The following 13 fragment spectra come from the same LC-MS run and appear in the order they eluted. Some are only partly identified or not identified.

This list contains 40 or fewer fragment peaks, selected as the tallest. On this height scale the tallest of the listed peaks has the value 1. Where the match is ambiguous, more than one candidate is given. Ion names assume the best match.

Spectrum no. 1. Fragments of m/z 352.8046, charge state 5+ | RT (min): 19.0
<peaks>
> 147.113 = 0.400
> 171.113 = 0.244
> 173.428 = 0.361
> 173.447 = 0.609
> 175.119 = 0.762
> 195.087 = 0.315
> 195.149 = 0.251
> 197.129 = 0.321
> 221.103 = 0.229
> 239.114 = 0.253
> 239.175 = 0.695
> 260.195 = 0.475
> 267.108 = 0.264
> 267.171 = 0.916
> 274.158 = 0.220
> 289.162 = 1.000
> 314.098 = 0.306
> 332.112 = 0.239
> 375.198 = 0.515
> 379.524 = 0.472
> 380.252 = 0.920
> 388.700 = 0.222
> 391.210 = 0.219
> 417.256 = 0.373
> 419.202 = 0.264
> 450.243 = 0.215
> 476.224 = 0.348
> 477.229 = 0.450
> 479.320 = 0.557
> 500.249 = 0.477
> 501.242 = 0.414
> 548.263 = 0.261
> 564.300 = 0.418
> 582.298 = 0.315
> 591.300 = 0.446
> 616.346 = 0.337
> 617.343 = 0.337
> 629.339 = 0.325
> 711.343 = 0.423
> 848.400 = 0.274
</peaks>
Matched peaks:
147.11	y1 +K
417.26	y3 +NR
629.34	y5 +PD
564.30	y9^2
171.11	b1 +(+42.01)-K
267.17	b2-17
380.25	b3-17
479.32	b4-17
Match: (+42.01)-KLIVHENVRPDNRK 40%

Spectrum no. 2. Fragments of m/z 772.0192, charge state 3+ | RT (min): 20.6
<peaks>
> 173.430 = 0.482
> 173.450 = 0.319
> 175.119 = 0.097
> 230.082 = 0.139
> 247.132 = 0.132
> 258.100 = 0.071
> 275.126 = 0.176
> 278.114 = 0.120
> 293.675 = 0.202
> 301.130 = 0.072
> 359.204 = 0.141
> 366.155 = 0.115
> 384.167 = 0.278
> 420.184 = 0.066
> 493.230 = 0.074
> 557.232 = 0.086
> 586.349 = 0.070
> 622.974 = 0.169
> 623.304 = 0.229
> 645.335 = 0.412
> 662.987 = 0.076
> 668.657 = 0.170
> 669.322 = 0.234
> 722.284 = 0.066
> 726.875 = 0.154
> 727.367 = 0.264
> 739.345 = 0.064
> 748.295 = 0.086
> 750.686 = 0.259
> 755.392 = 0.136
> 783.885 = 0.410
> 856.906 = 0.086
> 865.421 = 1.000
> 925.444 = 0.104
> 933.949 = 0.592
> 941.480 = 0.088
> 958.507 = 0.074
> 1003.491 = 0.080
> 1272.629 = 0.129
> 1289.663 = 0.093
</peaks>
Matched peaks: none made
Match: unknown

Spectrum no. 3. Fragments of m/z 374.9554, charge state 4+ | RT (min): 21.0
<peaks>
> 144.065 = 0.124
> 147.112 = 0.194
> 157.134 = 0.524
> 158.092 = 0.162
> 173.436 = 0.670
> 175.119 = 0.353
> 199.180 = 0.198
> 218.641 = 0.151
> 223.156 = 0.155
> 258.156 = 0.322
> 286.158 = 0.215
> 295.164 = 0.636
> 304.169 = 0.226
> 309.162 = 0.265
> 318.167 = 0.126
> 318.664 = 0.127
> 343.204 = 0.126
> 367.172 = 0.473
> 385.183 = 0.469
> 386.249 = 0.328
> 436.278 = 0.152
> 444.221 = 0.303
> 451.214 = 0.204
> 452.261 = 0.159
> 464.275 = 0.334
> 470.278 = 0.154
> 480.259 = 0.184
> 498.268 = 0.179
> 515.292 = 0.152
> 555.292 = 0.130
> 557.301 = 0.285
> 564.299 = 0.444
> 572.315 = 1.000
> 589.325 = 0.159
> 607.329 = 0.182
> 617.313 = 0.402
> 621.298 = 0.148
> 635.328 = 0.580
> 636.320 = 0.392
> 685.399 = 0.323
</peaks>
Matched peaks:
147.11	y1 +K
636.32	y5
318.66	y5^2
385.18	b3 +(+42.01)-EGR
498.27	b4 +I
635.33	b5 +H
318.17	b5^2
386.25	y3-64
515.29	y4-64
572.32	y5-64
685.40	y6-64
367.17	b3-18
480.26	b4-18
617.31	b5-18
309.16	b5-18^2
144.07	a1
607.33	a5
464.28	int GRIH
Match: (+42.01)-EGRIHILGEM(+15.99)RK 35%

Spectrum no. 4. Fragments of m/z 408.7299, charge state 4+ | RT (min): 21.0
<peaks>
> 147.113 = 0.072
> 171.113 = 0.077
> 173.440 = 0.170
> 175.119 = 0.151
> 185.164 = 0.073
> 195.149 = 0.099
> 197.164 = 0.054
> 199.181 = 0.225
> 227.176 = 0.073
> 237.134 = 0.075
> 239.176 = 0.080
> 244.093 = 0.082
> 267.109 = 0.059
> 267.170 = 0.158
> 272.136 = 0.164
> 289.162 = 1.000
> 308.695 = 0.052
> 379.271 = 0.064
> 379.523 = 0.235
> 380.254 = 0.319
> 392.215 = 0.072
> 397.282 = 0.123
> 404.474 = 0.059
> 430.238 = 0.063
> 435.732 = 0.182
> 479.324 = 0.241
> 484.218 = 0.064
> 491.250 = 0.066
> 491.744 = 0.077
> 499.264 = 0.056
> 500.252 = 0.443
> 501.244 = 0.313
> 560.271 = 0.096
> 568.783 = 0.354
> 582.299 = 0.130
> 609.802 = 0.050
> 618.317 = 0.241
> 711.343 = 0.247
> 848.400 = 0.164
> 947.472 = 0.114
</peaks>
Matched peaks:
175.12	y1 +R
289.16	y2 +N
501.24	y4 +PD
435.73	y7^2 +NVR
500.25	y8^2 +E
568.78	y9^2 +H
379.52	y9^3
618.32	y10^2 +V
171.11	b1 +(+42.01)-K
397.28	b3 +LI
272.14	y2-17
484.22	y4-17
491.25	y8-18^2
491.74	y8-17^2
560.27	y9-17^2
609.80	y10-17^2
267.17	b2-17
379.27	b3-18
380.25	b3-17
479.32	b4-17
308.70	b5-17^2
430.24	b7-17^2
404.47	precursor-17^4
199.18	int LI-28
227.18	int LI
237.13	int VH
244.09	int EN
267.11	int HE
499.26	int ENVR
Match: (+42.01)-KLIVHENVRPDNR 90%
Bond coverage: 8 of 12 | Species: Clostridioides difficile

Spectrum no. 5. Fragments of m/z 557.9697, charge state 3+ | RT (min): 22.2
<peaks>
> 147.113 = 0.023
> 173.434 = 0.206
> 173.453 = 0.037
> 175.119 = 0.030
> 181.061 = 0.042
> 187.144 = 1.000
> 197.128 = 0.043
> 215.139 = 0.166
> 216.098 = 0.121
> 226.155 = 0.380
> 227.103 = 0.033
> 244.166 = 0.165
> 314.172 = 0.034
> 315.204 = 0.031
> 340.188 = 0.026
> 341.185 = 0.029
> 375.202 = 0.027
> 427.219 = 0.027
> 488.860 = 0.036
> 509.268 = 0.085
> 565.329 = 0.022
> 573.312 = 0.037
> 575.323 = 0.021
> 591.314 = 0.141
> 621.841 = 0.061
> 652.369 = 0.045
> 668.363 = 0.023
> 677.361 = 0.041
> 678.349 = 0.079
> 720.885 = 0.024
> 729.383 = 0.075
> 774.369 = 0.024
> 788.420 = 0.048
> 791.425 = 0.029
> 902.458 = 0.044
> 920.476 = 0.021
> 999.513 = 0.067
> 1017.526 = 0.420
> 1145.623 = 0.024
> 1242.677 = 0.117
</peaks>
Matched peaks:
147.11	y1 +K
244.17	y2 +P
315.20	y3 +A
591.31	y5 +P(+15.99)Y
678.35	y6 +S
791.43	y7 +L
920.48	y8 +E
1017.53	y9 +P
509.27	y9^2
1145.62	y10 +K
573.31	y10^2
1242.68	y11 +P
621.84	y11^2
729.38	y13^2 +SQ
215.14	b2 +TI
226.16	y2-18
902.46	y8-18
999.51	y9-18
677.36	y12-17^2
720.89	y13-17^2
197.13	b2-18
187.14	a2
216.10	int SQ
227.10	int PE
314.17	int LSP(+15.99)
340.19	int PEL
427.22	int PELS
652.37	int PKPELS
Match: TISQPKPELSP(+15.99)YAPK 70%

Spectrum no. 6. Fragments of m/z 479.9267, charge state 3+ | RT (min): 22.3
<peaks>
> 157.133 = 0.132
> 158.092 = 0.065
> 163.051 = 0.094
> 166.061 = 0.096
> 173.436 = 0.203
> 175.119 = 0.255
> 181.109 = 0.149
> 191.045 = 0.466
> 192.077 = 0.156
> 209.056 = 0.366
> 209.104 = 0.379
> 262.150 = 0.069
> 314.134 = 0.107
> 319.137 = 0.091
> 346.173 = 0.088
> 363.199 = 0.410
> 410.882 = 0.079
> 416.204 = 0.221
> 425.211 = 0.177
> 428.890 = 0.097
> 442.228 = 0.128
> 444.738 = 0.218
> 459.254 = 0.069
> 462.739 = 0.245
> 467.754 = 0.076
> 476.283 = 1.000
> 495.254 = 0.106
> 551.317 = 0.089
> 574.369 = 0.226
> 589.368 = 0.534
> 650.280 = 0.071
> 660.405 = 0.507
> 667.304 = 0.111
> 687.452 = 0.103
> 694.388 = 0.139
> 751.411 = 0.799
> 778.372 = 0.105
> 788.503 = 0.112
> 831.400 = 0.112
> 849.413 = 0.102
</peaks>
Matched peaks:
175.12	y1 +R
262.15	y2 +S
363.20	y3 +T
476.28	y4 +L
589.37	y5 +I
660.41	y6 +A
788.50	y7 +K
551.32	y10^2 +PSE
209.06	b2 +E(+21.98)G
650.28	b6
778.37	b7 +K
849.41	b8 +A
425.21	b8^2
158.09	y1-17
346.17	y3-17
459.25	y4-17
191.05	b2-18
319.14	b3-18
831.40	b8-18
416.20	b8-18^2
314.13	int PSE
442.23	int KPSE
Match: EGKPSEKAILTSR, carrying a sodium ion in place of a proton (+21.982 Da) at an undetermined site 90%
Species: Clostridioides difficile

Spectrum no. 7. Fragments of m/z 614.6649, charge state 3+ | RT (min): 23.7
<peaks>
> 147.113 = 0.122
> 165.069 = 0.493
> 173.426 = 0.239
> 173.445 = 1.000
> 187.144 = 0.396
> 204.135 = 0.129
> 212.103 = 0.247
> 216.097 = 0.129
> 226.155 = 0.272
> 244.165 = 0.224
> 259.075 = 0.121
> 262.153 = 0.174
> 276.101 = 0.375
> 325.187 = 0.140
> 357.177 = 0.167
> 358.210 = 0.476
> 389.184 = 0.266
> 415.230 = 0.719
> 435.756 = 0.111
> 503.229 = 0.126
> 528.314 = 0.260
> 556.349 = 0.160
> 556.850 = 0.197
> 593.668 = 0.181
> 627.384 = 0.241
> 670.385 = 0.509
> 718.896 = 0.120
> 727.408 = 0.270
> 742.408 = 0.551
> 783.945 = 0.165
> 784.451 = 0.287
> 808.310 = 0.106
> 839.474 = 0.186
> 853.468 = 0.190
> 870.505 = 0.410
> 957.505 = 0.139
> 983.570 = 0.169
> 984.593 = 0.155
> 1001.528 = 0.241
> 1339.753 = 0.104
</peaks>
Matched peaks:
147.11	y1 +K
204.14	y2 +G
358.21	y4 +PG
415.23	y5 +G
528.31	y6 +I
627.38	y7 +V
742.41	y8 +D
870.51	y9 +K
435.76	y9^2
556.35	y11^2 +KI
1339.75	y13 +P(+15.99)D
670.39	y13^2
727.41	y14^2 +N
783.95	y15^2 +I
276.10	b2 +M(+15.99)Q
389.18	b3 +I
503.23	b4 +N
853.47	y9-17
718.90	y14-17^2
839.47	y16-17^2
212.10	b2-64
259.08	b2-17
325.19	b3-64
357.18	int P(+15.99)DK
556.85	y11^2 iso1
784.45	y15^2 iso1
Match: M(+15.99)QINP(+15.99)DKIKDVIGPGGK 70%

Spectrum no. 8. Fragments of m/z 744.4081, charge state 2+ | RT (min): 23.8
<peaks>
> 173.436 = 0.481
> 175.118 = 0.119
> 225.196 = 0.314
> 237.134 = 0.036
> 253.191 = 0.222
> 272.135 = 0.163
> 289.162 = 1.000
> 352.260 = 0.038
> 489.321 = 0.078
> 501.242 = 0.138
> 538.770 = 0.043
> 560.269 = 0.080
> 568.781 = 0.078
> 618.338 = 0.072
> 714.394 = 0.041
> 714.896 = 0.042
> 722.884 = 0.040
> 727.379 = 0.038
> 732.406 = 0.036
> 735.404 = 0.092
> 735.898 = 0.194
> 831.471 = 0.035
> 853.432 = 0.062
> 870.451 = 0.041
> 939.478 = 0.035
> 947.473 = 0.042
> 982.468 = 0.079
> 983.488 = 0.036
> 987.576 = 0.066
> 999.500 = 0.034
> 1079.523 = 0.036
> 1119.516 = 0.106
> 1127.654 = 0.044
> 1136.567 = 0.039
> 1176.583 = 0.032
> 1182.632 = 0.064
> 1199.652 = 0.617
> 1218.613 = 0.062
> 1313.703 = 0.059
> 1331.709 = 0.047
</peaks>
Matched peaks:
175.12	y1 +R
289.16	y2 +N
501.24	y4 +PD
870.45	y7 +NVR
999.50	y8 +E
1136.57	y9 +H
568.78	y9^2
253.19	b2 +(+26.02)-LI
352.26	b3 +V
489.32	b4 +H
732.41	b6 +EN
831.47	b7 +V
987.58	b8 +R
1199.65	b10 +PD
1313.70	b11 +N
272.14	y2-17
853.43	y7-17
982.47	y8-17
1119.52	y9-17
560.27	y9-17^2
1218.61	y10-17
714.39	b6-18
1182.63	b10-17
225.20	a2
735.40	precursor-18^2
735.90	precursor-17^2
237.13	int VH
Match: (+26.02)-LIVHENVRPDNR 90%
Bond coverage: 9 of 11 | Species: Clostridioides difficile

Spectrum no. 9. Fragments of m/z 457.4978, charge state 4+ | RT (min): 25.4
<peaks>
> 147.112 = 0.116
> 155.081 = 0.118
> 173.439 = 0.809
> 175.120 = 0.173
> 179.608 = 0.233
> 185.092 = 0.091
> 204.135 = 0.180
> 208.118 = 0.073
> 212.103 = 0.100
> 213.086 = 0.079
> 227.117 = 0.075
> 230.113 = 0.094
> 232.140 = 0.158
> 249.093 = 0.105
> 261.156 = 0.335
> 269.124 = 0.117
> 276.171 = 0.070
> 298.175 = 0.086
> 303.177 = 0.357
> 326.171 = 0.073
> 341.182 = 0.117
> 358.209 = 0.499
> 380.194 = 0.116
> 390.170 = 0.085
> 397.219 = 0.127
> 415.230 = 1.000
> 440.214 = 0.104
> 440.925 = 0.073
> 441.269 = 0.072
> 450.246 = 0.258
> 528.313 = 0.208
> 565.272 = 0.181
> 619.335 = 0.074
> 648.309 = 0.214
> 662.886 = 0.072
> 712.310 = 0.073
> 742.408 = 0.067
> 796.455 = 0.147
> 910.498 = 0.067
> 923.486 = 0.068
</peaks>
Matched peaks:
147.11	y1 +K
204.14	y2 +G
261.16	y3 +G
358.21	y4 +P
179.61	y4^2
415.23	y5 +G
208.12	y5^2
528.31	y6 +I
742.41	y8 +DV
390.17	b3 +M(+15.99)Q(+0.98)I
341.18	y4-17
213.09	b2-64
326.17	b3-64
440.21	b4-64
249.09	a2
155.08	int GP
212.10	int NP
269.12	int GPGG
Match: M(+15.99)Q(+0.98)INPDKIKDVIGPGGK 75% or M(+15.99)QIN(+0.98)PDKIKDVIGPGGK 20%
Localization is not certain.
Species: Clostridioides difficile

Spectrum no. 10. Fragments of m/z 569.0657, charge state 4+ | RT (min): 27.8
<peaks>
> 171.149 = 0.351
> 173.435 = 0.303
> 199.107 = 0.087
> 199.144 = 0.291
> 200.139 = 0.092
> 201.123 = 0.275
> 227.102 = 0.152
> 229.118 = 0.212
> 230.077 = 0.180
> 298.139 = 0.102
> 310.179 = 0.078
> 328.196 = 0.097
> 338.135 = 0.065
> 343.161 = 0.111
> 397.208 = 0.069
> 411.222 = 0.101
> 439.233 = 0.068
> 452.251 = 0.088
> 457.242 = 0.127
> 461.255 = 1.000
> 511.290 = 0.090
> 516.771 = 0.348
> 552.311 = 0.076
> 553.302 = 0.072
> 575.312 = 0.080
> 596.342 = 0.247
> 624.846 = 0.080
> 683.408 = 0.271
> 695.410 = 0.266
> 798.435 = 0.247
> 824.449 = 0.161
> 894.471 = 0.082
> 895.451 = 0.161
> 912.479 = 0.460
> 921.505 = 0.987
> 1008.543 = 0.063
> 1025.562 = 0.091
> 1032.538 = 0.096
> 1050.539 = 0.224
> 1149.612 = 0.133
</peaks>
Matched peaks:
310.18	y2 +YK
411.22	y3 +T
596.34	y5 +GK
695.41	y6 +V
824.45	y7 +E
921.51	y8 +P
461.26	y8^2
1050.54	y9 +E
1149.61	y10 +V
575.31	y10^2
624.85	y11^2 +V
200.14	b2 +KA
328.20	b3 +Q
457.24	b4 +E
683.41	b6 +LI
798.44	b7 +N(+0.98)
912.48	b8 +N
1025.56	b9 +I
452.25	y8-18^2
1032.54	y9-18
516.77	y9-18^2
439.23	b4-18
552.31	b5-18
553.30	b5-17
894.47	b8-18
895.45	b8-17
1008.54	b9-17
171.15	int VV-28
199.11	int EP-28
199.14	int VV
201.12	int IN(+0.98)-28
227.10	int EP
229.12	int IN(+0.98)
230.08	int N(+0.98)N
343.16	int IN(+0.98)N
511.29	int PEVGK
Match: KAQELIN(+0.98)NIVVEPEVGKTYK 95%
Bond coverage: 15 of 19 | Species: Clostridioides difficile

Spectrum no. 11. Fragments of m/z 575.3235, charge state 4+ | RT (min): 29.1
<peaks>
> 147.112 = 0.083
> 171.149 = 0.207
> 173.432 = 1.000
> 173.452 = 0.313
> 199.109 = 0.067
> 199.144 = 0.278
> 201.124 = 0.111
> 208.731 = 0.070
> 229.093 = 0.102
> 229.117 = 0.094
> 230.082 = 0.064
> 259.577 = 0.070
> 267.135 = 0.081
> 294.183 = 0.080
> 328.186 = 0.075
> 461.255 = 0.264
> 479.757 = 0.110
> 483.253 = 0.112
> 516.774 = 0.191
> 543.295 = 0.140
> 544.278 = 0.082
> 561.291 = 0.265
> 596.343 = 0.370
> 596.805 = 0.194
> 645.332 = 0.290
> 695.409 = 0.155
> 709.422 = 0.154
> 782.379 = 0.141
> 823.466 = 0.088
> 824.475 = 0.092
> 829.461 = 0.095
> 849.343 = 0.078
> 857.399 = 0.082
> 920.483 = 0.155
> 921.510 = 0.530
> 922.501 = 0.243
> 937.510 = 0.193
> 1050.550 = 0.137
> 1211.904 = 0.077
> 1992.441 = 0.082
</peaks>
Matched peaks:
147.11	y1 +K
695.41	y6
921.51	y8 +PE
461.26	y8^2
1050.55	y9 +E
483.25	b4
596.34	b5 +L
709.42	b6 +I
823.47	b7 +N
937.51	b8 +N
516.77	y9-18^2
920.48	b8-17
328.19	int VVE
824.48	b7 iso1
Match: (+26.02)-KAQELINNIVVEPEVGKTYK 35%

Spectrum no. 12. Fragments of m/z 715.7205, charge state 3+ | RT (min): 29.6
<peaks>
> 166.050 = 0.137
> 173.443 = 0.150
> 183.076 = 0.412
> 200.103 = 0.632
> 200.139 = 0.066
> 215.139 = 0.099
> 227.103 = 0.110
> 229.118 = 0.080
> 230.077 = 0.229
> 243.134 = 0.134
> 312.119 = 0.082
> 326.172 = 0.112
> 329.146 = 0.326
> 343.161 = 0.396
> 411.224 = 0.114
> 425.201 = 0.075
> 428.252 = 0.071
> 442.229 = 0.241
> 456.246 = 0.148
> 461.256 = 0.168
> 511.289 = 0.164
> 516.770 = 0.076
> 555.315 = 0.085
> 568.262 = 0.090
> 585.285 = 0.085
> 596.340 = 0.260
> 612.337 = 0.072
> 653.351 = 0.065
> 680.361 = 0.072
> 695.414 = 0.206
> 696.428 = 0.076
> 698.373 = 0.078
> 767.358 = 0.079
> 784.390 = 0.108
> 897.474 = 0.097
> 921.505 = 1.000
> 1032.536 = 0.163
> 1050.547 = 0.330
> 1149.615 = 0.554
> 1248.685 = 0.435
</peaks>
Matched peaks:
411.22	y3 +TYK
596.34	y5 +GK
695.41	y6 +V
921.51	y8 +PE
461.26	y8^2
1050.55	y9 +E
1149.62	y10 +V
1248.69	y11 +V
200.10	b2 +AQ
329.15	b3 +E
442.23	b4 +L
555.32	b5 +I
784.39	b7 +NN(+0.98)
897.47	b8 +I
1032.54	y9-18
516.77	y9-18^2
183.08	b2-17
312.12	b3-17
425.20	b4-17
767.36	b7-17
215.14	int EL-28
227.10	int EP
229.12	int N(+0.98)I
230.08	int NN(+0.98)
243.13	int EL
326.17	int VEP
343.16	int INN(+0.98)
456.25	int LINN(+0.98)
511.29	int PEVGK
612.34	int PEVGKT
Match: AQELINN(+0.98)IVVEPEVGKTYK 50% or AQELIN(+0.98)NIVVEPEVGKTYK 50%
Localization is not certain.
Species: Clostridioides difficile

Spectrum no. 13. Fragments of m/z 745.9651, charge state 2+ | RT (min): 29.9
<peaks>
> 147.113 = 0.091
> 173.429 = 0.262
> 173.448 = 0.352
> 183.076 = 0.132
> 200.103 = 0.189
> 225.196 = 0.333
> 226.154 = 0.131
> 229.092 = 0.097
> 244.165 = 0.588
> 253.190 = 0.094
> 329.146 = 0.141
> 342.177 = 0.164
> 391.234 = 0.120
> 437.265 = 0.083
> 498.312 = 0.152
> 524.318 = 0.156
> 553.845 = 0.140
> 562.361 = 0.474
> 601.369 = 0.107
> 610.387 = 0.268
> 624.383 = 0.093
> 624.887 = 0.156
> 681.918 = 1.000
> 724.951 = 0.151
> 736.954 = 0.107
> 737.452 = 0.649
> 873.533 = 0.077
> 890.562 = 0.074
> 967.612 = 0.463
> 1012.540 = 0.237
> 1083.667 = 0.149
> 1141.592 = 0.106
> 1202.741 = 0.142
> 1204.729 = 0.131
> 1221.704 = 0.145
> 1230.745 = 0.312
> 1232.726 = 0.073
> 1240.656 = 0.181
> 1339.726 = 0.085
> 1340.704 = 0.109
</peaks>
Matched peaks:
147.11	y1 +K
244.17	y2 +P
391.23	y3 +F
601.37	y5 +PL
967.61	y8 +PIR
562.36	y9^2 +R
253.19	b2 +(+26.02)-LI
524.32	b4 +DR
890.56	b7 +PIR
624.38	b10^2 +PLF
226.15	y2-18
553.85	y9-17^2
1221.70	y10-17
873.53	b7-17
437.27	b7-17^2
1083.67	b9-17
1230.75	b10-17
225.20	a2
736.95	precursor-18^2
737.45	precursor-17^2
Match: (+26.02)-LIDRPIRPLFPK 65%

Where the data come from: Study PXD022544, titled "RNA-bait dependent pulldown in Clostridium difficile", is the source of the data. Species sampled: Clostridioides difficile 630. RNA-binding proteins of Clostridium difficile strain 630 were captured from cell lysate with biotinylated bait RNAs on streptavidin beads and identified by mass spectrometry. Sample details: strain: 630; material: cell lysate; extract: RNA-bait pull-down eluate (streptavidin beads). The protease used was trypsin. Instrument and fragmentation method: Orbitrap Fusion, HCD.